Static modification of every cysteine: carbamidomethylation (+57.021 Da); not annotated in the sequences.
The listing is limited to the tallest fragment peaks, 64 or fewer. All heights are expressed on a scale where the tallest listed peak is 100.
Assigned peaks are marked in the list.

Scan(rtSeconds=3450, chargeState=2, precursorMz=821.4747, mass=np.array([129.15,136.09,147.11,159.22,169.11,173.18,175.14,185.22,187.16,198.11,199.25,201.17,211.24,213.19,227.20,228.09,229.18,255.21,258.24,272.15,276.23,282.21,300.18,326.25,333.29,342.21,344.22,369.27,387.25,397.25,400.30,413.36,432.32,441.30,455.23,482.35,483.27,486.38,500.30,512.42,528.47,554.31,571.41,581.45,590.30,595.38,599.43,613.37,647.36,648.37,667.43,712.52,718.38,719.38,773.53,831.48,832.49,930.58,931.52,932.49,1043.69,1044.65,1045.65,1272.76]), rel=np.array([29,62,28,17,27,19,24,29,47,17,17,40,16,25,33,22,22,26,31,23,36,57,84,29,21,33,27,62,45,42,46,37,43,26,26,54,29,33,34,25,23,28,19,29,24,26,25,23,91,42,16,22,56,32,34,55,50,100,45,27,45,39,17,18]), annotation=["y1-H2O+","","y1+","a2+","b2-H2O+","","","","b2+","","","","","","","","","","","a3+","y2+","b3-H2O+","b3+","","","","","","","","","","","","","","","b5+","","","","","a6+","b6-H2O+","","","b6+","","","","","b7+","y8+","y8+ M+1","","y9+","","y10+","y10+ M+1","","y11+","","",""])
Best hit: VSLADLIVLGGSAAVEK (confidence 99%)
Modifications: none
Calculated mass: 1640.9349 Da
Explained intensity: 36%
Observed mass: 1640.935 Da
Order taken from the database: V1-S2, A4-D5, G10-V15

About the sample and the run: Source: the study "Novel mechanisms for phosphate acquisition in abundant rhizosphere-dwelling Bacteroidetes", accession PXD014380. The sample comes from Flavobacterium sp. 316. Conditions of this sample: strain: DSM2064 (UW101); treatment: phosphate replete; dose: 1.4 mM KH2PO4; medium: Minimal A medium with glucose. Enzyme used for proteolysis: trypsin. Spectrometer: Orbitrap Fusion ETD. MS2 resolution: low (0.5 m/z tolerance).